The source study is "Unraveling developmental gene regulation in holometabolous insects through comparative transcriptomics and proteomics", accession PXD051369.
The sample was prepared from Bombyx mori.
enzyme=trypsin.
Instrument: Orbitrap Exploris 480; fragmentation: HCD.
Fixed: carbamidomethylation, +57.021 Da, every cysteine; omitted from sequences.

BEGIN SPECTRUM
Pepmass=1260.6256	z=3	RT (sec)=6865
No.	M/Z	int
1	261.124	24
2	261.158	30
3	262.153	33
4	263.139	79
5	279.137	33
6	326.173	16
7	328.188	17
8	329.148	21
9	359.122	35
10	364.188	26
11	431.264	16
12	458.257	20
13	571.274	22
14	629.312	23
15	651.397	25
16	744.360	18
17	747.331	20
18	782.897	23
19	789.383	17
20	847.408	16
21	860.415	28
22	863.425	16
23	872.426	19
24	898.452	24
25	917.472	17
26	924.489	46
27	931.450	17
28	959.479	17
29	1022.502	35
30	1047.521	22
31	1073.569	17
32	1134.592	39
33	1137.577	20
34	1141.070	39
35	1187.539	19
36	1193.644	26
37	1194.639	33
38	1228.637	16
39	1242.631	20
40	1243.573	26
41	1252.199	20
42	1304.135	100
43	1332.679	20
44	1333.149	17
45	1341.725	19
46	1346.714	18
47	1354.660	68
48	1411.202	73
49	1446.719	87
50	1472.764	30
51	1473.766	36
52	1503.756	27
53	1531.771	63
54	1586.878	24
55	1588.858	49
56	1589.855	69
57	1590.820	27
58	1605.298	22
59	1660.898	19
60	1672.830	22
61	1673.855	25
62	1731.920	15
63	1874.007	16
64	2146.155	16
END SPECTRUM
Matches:
#1 LVDQDFGLALTPNDMLAAVACPVLSEDYFRPWR | highly likely
Chemical formula: C171H259N43O50S2
Error: +1.6 ppm
Intensity explained: 33%
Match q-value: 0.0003
Protein: Heat shock protein 20.8 (Hsp20.8A, Q9GN07)
Position in protein: 23-55
Organism: Bombyx mori
Observed mass: 3778.855 Da
Assigned peaks:
m/z 328.188: b3
m/z 359.122: int(DQD)
m/z 458.257: y3
m/z 571.274: b5
m/z 782.897: y12 2+
m/z 924.489: y6
m/z 959.479: b9
m/z 1141.070: y19 2+
m/z 1304.135: y22 2+
m/z 1354.660: y23 2+
m/z 1411.202: y24 2+
m/z 1446.719: y25 2+
m/z 1531.771: y27 2+
m/z 1605.298: y28 2+